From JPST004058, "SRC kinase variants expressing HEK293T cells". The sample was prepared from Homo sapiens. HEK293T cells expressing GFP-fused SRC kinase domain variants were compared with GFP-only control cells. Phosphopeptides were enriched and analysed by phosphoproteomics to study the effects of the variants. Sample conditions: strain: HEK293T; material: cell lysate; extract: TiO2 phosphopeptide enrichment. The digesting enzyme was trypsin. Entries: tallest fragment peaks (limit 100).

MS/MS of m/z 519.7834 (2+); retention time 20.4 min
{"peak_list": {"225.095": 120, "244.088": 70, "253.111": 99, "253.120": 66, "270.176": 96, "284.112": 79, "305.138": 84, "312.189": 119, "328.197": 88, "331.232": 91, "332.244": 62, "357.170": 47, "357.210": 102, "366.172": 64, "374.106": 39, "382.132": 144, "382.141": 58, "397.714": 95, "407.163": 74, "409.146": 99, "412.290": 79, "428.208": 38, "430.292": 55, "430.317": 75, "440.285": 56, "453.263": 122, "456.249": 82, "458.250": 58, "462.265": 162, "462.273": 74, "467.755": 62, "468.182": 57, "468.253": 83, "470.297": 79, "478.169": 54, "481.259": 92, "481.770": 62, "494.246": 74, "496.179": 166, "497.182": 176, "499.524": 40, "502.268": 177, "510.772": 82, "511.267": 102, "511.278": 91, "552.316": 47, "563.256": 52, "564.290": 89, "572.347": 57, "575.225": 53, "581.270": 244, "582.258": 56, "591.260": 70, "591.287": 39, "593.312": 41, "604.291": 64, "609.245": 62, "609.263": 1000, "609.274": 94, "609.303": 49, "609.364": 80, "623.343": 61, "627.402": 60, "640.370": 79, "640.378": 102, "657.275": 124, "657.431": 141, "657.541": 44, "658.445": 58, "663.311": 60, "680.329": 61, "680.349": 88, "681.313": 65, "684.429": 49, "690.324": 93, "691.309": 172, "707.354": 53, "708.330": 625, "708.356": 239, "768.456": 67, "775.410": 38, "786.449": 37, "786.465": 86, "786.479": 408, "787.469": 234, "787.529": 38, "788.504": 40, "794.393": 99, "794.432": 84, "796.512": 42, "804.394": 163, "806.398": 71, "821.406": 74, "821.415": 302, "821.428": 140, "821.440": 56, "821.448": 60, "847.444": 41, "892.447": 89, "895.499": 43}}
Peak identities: y3 (331.232) | y6 (657.431) | y7 (786.465) | y8^2+ (462.273) | b3 (382.132) | b4 (496.179) | b5 (609.263) | b5^2+ (305.138) | b6 (708.330) | b7 (821.415) | b8 (892.447) | y4-H2O (412.290) | y7-H2O (768.456) | y8-H2O^2+ (453.263) | b4-H2O (478.169) | b5-H2O (591.260) | b6-H2O (690.324) | b6-NH3 (691.309) | b7-NH3 (804.394) | a2 (225.095) | a4 (468.182) | a5 (581.270) | precursor-H2O^2+ (510.772) | precursor-NH3^2+ (511.267) | internal-NIVI (440.285) | internal-ENIV (456.249) | precursor-H2O^2+ isotope (511.278)
Best match: DHENIVIAK
Probability correct: 0.99
Molecular formula: C45H75N13O15; Theoretical neutral mass: 1037.5506 Da; Bonds covered: 8 of 8; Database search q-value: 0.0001; Source protein: Protein disulfide-isomerase (P4HB, P07237); Position in protein: 416-424; Order not fixed by the main ion series: none